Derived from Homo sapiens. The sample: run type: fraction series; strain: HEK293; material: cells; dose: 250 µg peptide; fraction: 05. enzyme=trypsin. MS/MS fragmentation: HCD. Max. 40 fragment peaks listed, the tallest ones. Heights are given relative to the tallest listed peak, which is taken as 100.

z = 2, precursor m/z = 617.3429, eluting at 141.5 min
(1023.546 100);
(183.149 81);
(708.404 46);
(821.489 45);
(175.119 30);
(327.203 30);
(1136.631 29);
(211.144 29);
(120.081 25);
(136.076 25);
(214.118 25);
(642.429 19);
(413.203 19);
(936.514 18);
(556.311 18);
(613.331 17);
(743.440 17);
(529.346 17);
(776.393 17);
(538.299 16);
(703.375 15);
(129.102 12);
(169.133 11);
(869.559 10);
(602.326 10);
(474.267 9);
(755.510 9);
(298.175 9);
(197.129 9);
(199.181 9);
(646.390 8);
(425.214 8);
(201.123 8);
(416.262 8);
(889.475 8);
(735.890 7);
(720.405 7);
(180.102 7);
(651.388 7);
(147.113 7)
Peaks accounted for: 175.119 y1 +R | 425.214 y3 +SY | 538.299 y4 +I | 651.388 y5 +L | 708.404 y6 +G | 821.489 y7 +L | 936.514 y8 +D | 1023.546 y9 +S | 1136.631 y10 +L | 211.144 b2 +PL | 298.175 b3 +S | 413.203 b4 +D | 183.149 a2 | 201.123 internal LS | 136.076 Imm-Y
Ranked matches: {"PLSDLGLISYR": "very likely", "PLSDLGLLSYR": "long shot"}
I/L variants: identical fragment masses.
Formula: C56H92N14O17; Theoretical neutral mass: 1232.6765 Da; Precursor error: -4.2 ppm; Intensity explained: 59%; Bond coverage: 9 of 10; Neutral mass: 1232.671 Da; Order taken from the database: S9-Y10